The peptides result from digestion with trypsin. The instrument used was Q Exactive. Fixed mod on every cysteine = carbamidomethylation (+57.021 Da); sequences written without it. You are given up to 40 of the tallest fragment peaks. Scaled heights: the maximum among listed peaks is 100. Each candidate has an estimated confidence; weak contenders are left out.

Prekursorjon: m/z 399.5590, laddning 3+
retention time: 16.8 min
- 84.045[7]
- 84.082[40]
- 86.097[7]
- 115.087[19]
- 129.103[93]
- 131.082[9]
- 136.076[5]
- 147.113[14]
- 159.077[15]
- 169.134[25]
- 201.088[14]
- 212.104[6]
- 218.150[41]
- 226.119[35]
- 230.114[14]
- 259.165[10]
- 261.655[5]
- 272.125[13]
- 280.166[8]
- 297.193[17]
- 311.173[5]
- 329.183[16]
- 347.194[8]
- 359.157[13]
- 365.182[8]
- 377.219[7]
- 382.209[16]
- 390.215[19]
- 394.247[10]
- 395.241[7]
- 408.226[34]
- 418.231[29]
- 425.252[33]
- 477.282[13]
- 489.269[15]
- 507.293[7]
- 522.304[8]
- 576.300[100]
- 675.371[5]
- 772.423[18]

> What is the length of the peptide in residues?
The peptide is 12 residues long.

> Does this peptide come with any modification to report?
No reportable modification.

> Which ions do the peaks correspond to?
y1 (147.11); y2 (218.15); y3 (347.19); y4 (418.23); y5 (489.27); y6 (576.30); y7 (675.37); y8 (772.42); b3 (297.19); b4 (425.25); b5 (522.30); b5^2+ (261.66); y1-18 (129.10); y3-18 (329.18); b3-17 (280.17); b4-17 (408.23); int SA-28 (131.08); int SA (159.08); int AE (201.09); int SAA-18 (212.10); int PQ (226.12); int SAA (230.11); int AAE (272.13); int SAAE (359.16); Imm-E-18 (84.05); Imm-K-17 (84.08)

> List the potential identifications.
AKPQPVSAAEAK (confidence 99%)

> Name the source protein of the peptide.
Transcription termination/antitermination protein NusG (nusG, A0A0B7GX15, Treponema phagedenis), residues 100 to 111.

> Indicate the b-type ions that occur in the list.
b3, b4 and b5.

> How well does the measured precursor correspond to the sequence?
m/z calculated: 399.5593. Resulting error: -0.8 ppm.